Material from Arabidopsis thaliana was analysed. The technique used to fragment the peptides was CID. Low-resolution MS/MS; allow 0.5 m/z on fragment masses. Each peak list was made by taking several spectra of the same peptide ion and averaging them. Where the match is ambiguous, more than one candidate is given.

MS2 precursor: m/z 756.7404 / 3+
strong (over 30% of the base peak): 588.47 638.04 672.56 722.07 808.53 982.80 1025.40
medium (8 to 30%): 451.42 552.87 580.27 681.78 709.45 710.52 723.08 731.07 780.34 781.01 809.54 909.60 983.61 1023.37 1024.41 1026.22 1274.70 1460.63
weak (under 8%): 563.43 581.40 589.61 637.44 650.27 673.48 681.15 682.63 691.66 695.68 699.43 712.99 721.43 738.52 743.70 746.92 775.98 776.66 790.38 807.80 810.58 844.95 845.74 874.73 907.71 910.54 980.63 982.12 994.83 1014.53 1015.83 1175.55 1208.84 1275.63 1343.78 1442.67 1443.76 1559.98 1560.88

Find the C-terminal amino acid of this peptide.
K, lysine.

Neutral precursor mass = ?
2267.199 Da [(m/z − 1.00728) × 3].

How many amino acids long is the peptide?
Number of residues: 15.

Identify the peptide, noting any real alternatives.
  (+304.21)-EESPVEEAVSVVEEK(+304.21) 99%

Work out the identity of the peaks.
- 451.42: y1
- 552.87: b7^2+
- 580.27: y2
- 581.40: y2 isotope
- 588.47: b8^2+
- 638.04: b9^2+
- 650.27: b3
- 672.56: b10-H2O^2+
- 681.78: b10^2+
- 709.45: y3
- 710.52: y3 isotope
- 722.07: b11-H2O^2+
- 731.07: b11^2+
- 780.34: b12^2+
- 808.53: y4
- 809.54: y4 isotope
- 907.71: y5
- 909.60: b14^2+
- 1175.55: b8
- 1274.70: b9
- 1275.63: b9 isotope
- 1343.78: b10-H2O
- 1559.98: b12
- 1560.88: b12 isotope